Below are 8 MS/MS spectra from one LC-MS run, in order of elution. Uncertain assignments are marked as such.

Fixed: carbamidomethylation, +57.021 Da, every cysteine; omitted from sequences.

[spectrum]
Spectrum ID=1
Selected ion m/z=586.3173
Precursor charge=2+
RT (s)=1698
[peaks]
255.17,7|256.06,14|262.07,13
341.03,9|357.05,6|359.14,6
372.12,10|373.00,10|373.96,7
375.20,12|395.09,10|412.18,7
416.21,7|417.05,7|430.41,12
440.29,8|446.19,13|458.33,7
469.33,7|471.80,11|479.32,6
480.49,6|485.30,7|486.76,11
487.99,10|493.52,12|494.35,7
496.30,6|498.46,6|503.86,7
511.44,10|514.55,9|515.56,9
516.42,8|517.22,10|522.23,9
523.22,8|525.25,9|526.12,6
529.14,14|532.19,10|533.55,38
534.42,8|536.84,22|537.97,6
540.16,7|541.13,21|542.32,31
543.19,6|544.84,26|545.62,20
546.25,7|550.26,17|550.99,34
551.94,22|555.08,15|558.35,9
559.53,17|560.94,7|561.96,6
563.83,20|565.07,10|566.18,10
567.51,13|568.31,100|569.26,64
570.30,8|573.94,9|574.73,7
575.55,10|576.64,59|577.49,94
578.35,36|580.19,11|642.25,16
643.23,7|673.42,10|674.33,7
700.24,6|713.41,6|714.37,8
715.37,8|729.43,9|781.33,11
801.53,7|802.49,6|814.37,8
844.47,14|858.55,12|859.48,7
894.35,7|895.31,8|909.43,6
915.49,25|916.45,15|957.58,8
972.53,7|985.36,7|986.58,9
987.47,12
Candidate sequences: {"SPAGGQNLAISR picked at isotope +1": "secure, 99%"}
Neutral mass: 1170.620 Da (M+1 peak); Residues whose order the peaks leave open: N7-L8, S11-R12
Fragment assignments: 262.07 [y2] | 375.20 [y3] | 446.19 [y4] | 673.42 [y6] | 801.53 [y7] | 858.55 [y8] | 915.49 [y9] | 986.58 [y10] | 542.32 [y11 2+] | 256.06 [b3] | 909.43 [b10] | 576.64 [prec-H2O 2+] | 859.48 [y8 M+1] | 916.45 [y9 M+1]

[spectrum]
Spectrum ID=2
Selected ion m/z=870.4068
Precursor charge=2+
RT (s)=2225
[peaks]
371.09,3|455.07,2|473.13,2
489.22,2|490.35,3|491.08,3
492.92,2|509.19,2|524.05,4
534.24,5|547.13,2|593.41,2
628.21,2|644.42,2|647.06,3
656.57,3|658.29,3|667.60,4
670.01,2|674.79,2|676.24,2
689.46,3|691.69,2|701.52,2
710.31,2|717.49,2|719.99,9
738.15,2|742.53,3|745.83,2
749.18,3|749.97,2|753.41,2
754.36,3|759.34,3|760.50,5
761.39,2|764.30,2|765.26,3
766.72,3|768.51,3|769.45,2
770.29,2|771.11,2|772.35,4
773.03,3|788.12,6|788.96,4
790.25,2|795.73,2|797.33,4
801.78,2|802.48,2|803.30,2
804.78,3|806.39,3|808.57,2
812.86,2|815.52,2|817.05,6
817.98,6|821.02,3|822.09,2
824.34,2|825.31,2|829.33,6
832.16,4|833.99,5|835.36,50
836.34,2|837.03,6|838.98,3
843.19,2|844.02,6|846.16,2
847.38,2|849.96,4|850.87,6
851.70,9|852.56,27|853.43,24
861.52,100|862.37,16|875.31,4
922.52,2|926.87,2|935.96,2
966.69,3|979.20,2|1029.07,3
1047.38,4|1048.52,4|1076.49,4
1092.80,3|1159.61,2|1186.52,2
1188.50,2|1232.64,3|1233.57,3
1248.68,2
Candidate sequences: {"QNYTGQGDDLIYHSK picked at isotope +1": "secure, 98%"}
Neutral mass: 1738.799 Da (M+1 peak); Residues whose order the peaks leave open: Q1-T4, G5-D9, H13-K15
Fragment assignments: 371.09 [y3] | 534.24 [y4] | 760.50 [y6] | 1232.64 [y11] | 547.13 [b5-NH3] | 847.38 [b8-NH3] | 761.39 [y6 M+1]

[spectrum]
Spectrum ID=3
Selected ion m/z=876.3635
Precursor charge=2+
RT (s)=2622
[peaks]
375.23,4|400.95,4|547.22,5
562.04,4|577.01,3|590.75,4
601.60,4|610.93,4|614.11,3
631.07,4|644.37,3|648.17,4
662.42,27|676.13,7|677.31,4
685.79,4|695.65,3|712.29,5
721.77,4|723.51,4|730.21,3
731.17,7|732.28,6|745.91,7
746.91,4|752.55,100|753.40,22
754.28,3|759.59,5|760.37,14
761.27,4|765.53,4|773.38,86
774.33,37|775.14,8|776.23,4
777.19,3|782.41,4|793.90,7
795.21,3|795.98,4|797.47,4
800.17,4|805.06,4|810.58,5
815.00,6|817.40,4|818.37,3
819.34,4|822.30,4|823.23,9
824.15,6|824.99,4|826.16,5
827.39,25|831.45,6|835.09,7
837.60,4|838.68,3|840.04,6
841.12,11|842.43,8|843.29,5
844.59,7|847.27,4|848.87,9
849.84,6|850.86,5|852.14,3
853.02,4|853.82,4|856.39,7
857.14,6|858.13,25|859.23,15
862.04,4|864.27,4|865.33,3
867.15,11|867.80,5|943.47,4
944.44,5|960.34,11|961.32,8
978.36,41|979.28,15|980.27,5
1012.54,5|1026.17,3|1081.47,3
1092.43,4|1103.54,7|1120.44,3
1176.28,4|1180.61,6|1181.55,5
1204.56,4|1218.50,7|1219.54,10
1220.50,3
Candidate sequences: {"CSPGMDCAVPEGDSLR picked at isotope +1": "secure, 99%"}
Neutral mass: 1750.712 Da (M+1 peak); Residues whose order the peaks leave open: C1-S2, P3-M5, A8-V9, P10-E11, G12-D13, S14-R16
Fragment assignments: 375.23 [y3] | 547.22 [y5] | 773.38 [y7] | 943.47 [y9] | 1103.54 [y10] | 1218.50 [y11] | 752.55 [y14 2+] | 648.17 [b6] | 978.36 [b9] | 1204.56 [b11] | 960.34 [b9-H2O] | 867.15 [prec-H2O 2+] | 774.33 [y7 M+1] | 961.32 [b9-H2O M+1] | 979.28 [b9 M+1]

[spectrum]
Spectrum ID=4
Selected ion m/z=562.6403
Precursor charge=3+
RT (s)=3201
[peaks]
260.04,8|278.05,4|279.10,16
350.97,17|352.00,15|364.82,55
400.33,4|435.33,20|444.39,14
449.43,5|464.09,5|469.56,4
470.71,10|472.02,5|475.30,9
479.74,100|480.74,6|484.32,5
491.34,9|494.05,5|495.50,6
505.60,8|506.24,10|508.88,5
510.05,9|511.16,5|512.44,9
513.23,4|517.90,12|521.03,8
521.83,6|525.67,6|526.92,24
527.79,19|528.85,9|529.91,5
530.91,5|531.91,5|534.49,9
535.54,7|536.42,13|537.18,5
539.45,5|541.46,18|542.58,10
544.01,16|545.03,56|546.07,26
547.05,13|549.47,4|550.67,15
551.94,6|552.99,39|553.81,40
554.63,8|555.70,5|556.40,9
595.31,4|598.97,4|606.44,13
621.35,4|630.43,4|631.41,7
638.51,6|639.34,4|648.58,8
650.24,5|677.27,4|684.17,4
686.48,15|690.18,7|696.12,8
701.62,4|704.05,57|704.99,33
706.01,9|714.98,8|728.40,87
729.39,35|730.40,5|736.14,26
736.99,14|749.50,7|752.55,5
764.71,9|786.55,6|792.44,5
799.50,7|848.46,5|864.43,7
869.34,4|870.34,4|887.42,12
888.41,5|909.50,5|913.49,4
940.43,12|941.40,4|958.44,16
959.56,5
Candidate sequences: {"ASVGSDIVSAAPGVSLQK": "secure, 99%"}
Neutral mass: 1684.899 Da; Residues whose order the peaks leave open: A1-S2, V3-G4, S5-I7, V8-A10, G13-V14, S15-K18
Fragment assignments: 475.30 [y4] | 631.41 [y6] | 728.40 [y7] | 364.82 [y7 2+] | 686.48 [y14 2+] | 764.71 [y16 2+] | 630.43 [b7] | 887.42 [b10] | 444.39 [b10 2+] | 958.44 [b11] | 606.44 [b14 2+] | 479.74 [b11 2+ or y10 2+] | 940.43 [b11-H2O or y10-NH3] | 888.41 [b10 M+1] | 959.56 [b11 M+1]

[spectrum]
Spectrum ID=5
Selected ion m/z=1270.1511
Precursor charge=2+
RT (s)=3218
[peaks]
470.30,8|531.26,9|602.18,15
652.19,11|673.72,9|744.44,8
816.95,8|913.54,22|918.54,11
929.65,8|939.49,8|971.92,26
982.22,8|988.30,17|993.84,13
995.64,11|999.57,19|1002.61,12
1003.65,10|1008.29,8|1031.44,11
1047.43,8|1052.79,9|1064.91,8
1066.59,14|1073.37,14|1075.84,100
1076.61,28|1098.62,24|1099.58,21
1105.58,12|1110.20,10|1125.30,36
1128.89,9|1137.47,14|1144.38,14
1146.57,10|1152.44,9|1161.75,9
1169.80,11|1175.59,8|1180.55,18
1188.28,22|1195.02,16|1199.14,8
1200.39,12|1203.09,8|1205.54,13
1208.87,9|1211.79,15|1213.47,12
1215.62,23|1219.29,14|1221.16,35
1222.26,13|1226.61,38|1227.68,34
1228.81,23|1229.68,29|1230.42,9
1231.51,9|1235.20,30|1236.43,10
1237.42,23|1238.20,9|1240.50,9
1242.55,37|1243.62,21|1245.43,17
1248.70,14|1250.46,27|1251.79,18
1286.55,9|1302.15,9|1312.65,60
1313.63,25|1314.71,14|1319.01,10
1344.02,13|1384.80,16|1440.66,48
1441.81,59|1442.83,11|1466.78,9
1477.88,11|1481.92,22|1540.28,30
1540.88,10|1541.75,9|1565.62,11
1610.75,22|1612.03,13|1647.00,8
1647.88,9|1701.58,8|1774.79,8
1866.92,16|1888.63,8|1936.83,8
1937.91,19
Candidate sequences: {"FAAVPSGGGAIAVGAPAAASGGGAAPAAESK picked at isotope +1": "probable, 90%"}
Neutral mass: 2538.288 Da (M+1 peak); Residues whose order the peaks leave open: F1-A3, P5-I11, G14-A15, S20-A25, P26-K31
Fragment assignments: 602.18 [y6] | 1002.61 [y12] | 1215.62 [y15] | 1312.65 [y16] | 1440.66 [y18] | 1610.75 [y20] | 1075.84 [y27 2+] | 1125.30 [y28 2+] | 999.57 [b12] | 1098.62 [b13] | 1226.61 [b15] | 1003.65 [y12 M+1] | 1227.68 [b15 M+1] | 1313.63 [y16 M+1]

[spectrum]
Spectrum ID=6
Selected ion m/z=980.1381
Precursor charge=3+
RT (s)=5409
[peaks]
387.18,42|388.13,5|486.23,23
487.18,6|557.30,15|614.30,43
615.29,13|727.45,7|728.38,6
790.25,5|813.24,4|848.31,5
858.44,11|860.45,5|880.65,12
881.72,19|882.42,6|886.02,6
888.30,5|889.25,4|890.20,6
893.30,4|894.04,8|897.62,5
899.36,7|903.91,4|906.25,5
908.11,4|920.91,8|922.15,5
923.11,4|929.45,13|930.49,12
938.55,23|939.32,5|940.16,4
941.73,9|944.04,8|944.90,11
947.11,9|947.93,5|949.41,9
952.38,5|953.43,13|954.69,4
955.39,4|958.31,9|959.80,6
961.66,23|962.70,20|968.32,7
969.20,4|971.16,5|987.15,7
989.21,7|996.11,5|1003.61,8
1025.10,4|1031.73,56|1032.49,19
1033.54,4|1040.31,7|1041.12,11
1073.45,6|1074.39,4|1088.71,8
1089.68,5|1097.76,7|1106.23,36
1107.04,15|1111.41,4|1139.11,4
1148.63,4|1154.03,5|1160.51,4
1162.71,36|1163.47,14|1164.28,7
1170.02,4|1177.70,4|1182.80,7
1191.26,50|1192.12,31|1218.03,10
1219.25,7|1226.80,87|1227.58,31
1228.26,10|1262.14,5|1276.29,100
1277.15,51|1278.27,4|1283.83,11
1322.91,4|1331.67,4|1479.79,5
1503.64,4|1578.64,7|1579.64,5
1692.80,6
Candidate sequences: {"YIPSNTFSYYDQVLDTTAMLGAVPDR picked at isotope +1": "probable, 90%"}
Neutral mass: 2937.392 Da (M+1 peak); Residues whose order the peaks leave open: Y1-Y9, Y10-V13, L14-D15, P24-R26
Fragment assignments: 387.18 [y3] | 486.23 [y4] | 557.30 [y5] | 614.30 [y6] | 727.45 [y7] | 858.44 [y8] | 929.45 [y9] | 1073.45 [b9] | 1578.64 [b13] | 903.91 [b15 2+] | 1106.23 [b19 2+] | 1162.71 [b20 2+] | 1191.26 [b21 2+] | 1226.80 [b22 2+] | 1276.29 [b23 2+] | 1031.73 [b18-H2O 2+] | 882.42 [a8] | 1218.03 [b22-H2O 2+ or b22-NH3 2+] | 388.13 [y3 M+1] | 487.18 [y4 M+1] | 615.29 [y6 M+1] | 1074.39 [b9 M+1] | 1579.64 [b13 M+1]

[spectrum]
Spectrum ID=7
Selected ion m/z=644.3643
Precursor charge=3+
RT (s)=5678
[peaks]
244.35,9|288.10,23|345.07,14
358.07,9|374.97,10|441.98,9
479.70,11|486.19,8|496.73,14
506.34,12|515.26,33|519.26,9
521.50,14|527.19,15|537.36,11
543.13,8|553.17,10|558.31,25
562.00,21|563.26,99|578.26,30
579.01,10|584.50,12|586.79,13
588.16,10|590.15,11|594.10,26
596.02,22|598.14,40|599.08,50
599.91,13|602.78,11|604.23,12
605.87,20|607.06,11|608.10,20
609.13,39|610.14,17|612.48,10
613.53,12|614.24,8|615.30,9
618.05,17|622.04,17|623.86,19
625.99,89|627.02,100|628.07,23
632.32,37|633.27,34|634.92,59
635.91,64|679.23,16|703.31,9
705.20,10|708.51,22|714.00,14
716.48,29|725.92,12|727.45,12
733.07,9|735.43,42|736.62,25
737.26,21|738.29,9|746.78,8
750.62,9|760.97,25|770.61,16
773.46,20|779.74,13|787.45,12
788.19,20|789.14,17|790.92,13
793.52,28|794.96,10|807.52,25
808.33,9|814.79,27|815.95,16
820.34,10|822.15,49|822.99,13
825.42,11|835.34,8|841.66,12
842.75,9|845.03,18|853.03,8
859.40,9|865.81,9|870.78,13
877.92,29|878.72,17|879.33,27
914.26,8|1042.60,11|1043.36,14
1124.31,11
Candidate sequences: {"TAAELAVAAAALAAGYGIGLR picked at isotope +1": "favoured, 75%"}
Neutral mass: 1930.071 Da (M+1 peak)
Fragment assignments: 288.10 [y2] | 515.26 [y5] | 735.43 [y7] | 779.74 [y17 2+] | 486.19 [b5] | 727.45 [b8] | 563.26 [b13 2+] | 598.14 [b14 2+] | 627.02 [b15 2+] | 708.51 [b16 2+] | 793.52 [b18 2+] | 822.15 [b19 2+] | 736.62 [y7 M+1]

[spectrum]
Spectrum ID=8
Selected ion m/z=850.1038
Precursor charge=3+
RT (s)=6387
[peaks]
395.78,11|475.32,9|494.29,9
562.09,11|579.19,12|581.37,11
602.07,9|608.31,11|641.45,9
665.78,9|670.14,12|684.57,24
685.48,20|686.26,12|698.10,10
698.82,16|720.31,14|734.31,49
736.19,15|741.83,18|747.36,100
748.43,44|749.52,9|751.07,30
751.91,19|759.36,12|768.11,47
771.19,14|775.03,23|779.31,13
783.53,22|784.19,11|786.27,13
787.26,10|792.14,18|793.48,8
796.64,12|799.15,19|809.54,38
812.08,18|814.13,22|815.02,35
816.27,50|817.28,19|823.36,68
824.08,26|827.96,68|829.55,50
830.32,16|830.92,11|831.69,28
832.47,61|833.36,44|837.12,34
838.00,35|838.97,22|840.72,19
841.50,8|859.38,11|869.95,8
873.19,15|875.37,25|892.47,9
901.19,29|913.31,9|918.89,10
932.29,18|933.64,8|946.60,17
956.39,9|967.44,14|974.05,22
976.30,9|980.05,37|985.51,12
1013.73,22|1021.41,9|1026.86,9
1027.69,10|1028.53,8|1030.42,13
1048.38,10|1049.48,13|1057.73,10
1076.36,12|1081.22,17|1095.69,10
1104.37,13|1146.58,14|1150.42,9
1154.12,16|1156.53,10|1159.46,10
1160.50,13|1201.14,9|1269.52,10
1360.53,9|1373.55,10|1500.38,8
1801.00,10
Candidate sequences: {"EVLFLGELEEVLEATQPAEFQR picked at isotope +1": "probable, 90%"}
Neutral mass: 2547.290 Da (M+1 peak); Residues whose order the peaks leave open: E1-V2, L3-L8, E10-A14, P17-A18, F20-R22
Fragment assignments: 579.19 [y4] | 747.36 [y6] | 875.37 [y7] | 976.30 [y8] | 759.36 [y13 2+] | 824.08 [y14 2+] | 1160.50 [y20 2+] | 786.27 [b14 2+] | 837.12 [b15 2+] | 1801.00 [b16] | 901.19 [b16 2+] | 1049.48 [b19 2+] | 815.02 [y14-H2O 2+] | 827.96 [b15-H2O 2+] | 1159.46 [b10 or y10-NH3] | 748.43 [y6 M+1]

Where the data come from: Digestion enzyme: trypsin. Ions fragmented via CID. The fragment scans are low resolution (about ±0.5 m/z).